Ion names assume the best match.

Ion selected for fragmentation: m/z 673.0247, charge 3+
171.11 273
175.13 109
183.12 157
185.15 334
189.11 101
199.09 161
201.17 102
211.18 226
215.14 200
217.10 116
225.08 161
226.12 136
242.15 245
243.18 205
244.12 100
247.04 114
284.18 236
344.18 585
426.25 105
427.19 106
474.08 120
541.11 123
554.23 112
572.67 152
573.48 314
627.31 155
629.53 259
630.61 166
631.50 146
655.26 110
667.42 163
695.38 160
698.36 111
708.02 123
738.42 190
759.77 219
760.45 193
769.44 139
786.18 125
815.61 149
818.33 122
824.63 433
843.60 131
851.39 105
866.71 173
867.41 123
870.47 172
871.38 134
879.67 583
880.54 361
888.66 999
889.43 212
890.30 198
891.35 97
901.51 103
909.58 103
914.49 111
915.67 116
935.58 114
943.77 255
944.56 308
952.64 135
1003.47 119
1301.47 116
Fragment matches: y14 2+ 888.66; y14-H2O 2+ 879.67; y13 2+ 824.63; y1 185.15; y9 2+ 573.48; b2 242.15; y12 2+ 759.77; y6 738.42; y5 667.42; b2-NH3 225.08; y11 2+ 695.38; y15 2+ 952.64; y4 554.23; y3 426.25; y7 851.39
Rank 1: LQQEEEDR(+10)QLALQLQR(+10) - 99%
Modifications: a heavy SILAC label on R8 and a heavy SILAC label on R16; Formula: C71[13C]12H141N19[15N]8O30; Monoisotopic mass: 2016.0503 Da; Mass error: +1.0 ppm; Explained intensity: 35%; Cleavages seen: 12 of 15; From protein: E3 ubiquitin-protein ligase RNF169 (RNF169, Q8NCN4); Order not shown by the fragments: E6-D7, R8-Q9, L14-Q15

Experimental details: Taxonomy: Homo sapiens. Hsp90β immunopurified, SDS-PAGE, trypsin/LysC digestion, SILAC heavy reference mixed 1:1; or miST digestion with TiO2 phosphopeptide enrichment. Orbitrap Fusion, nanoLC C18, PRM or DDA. Measurements were performed with Orbitrap Fusion as the instrument. Fragments were measured at unit resolution, so match them within 0.5 m/z.